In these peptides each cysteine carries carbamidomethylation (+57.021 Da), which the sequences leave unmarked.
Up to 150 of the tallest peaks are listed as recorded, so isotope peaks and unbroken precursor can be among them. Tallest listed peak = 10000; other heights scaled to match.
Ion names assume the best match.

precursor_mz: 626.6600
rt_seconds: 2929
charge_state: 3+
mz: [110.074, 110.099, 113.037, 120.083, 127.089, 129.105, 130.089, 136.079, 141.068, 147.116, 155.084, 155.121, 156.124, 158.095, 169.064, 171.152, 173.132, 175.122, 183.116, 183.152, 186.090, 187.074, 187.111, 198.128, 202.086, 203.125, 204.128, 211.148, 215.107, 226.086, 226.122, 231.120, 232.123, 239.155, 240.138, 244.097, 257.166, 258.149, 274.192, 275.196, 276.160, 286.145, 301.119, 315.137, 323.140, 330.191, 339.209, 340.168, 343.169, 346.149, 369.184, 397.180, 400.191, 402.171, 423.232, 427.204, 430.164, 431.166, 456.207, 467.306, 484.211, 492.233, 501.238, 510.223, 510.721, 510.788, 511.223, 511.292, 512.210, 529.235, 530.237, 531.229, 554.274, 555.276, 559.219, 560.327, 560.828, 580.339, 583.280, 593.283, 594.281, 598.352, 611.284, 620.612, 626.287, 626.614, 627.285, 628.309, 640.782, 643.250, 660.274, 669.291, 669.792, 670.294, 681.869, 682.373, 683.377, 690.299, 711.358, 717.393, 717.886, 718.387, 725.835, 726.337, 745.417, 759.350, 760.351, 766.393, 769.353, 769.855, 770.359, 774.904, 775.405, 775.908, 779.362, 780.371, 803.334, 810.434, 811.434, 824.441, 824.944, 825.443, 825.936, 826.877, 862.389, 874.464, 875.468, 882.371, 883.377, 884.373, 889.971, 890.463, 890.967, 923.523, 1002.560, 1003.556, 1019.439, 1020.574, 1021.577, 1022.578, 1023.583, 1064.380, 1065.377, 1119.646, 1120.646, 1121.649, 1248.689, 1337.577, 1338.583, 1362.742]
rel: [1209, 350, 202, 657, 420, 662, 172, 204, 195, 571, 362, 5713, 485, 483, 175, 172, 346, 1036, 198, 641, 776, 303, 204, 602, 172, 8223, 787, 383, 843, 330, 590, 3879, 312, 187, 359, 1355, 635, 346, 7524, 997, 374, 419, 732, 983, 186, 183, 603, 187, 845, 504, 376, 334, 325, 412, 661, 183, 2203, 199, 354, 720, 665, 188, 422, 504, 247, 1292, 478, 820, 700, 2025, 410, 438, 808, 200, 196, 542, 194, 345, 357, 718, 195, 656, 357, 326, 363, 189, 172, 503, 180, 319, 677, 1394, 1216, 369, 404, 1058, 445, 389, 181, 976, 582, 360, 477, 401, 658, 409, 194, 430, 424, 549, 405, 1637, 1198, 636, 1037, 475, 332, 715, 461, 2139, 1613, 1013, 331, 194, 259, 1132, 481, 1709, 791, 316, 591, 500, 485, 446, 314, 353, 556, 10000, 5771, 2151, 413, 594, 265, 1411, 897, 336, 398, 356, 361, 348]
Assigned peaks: y(1) = 147.116, y(2) = 276.160, y(3) = 423.232, y(4) = 554.274, y(5) = 682.373, y(6) = 810.434, y(7) = 923.523, y(8) = 1020.574, y(8)^2+ = 510.788, y(9) = 1119.646, y(9)^2+ = 560.327, y(10) = 1248.689, y(11) = 1362.742, y(11)^2+ = 681.869, y(12)^2+ = 717.393, y(13)^2+ = 774.904, y(14)^2+ = 824.441, b(2) = 231.120, b(3) = 330.191, b(7) = 759.350, y(1)-H2O = 129.105, y(1)-NH3 = 130.089, y(2)-H2O = 258.149, y(8)-H2O = 1002.560, y(13)-NH3^2+ = 766.393, a(2) = 203.125, internal VDA = 286.145, internal DAN = 301.119, internal ANE = 315.137, internal PIQ = 339.209, internal NEV = 343.169, internal MVD = 346.149, internal VDAN = 400.191, internal DANE = 430.164, internal PIQK = 467.306, internal PIQKM = 598.352, internal PIQKMF = 745.417, imm F = 120.083, a(2) M+1 = 204.128, b(2) M+1 = 232.123, internal DANE M+1 = 431.166, y(8)^2+ M+1 = 511.292, y(4) M+1 = 555.276, y(9)^2+ M+1 = 560.828, y(5) M+1 = 683.377, b(7) M+1 = 760.351, y(13)^2+ M+1 = 775.405, y(13)^2+ M+2 = 775.908, y(6) M+1 = 811.434, y(14)^2+ M+1 = 824.944, y(14)^2+ M+2 = 825.443, y(8)-H2O M+1 = 1003.556, y(8) M+1 = 1021.577, y(8) M+2 = 1022.578, y(8) M+3 = 1023.583, y(9) M+1 = 1120.646, y(9) M+2 = 1121.649
Sequences that fit:
#1 VMVDANEVPIQKMFEK (firm)
Elemental formula: C83H136N20O25S2
Mass error: +8.2 ppm
Matched intensity: 53%
Source protein: Glycine amidinotransferase, mitochondrial (GATM, P50440)
Protein's organism: Homo sapiens
Order not fixed by the main ion series: V1-M2

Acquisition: Sample species: Homo sapiens. Enzyme used for proteolysis: trypsin. The fragments were produced by HCD.